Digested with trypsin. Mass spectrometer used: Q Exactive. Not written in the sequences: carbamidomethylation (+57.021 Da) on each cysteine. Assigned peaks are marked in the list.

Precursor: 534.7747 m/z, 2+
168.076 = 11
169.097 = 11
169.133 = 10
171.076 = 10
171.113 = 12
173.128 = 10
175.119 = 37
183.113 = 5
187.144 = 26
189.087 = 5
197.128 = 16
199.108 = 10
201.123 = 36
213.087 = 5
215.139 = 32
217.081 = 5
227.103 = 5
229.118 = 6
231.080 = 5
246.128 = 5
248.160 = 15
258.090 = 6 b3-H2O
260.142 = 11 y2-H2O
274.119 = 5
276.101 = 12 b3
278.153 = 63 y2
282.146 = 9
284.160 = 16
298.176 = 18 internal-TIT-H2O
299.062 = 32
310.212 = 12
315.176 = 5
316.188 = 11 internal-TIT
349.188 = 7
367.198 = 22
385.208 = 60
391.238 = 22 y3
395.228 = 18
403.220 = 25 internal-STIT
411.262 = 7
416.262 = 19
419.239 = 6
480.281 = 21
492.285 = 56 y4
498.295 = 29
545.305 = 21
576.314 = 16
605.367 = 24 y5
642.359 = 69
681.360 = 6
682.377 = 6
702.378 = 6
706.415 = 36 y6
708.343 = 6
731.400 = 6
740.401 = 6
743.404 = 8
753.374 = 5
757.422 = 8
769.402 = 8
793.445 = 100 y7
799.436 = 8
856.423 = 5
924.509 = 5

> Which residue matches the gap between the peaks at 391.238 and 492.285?
Gap: 101.047 | Match: threonine (T) | Residue mass: 101.048

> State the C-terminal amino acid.
Lysine [K].

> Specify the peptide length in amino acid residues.
10 residues in total.

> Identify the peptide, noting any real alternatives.
* SGMSTITIMK (confidence 0.99)

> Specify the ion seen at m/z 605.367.
The annotation at m/z 605.367 is y5, which stands for the last 5 residues (ITIMK), charge 1+.

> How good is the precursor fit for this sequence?
The m/z calculates to 534.7750, so the error is -0.6 ppm.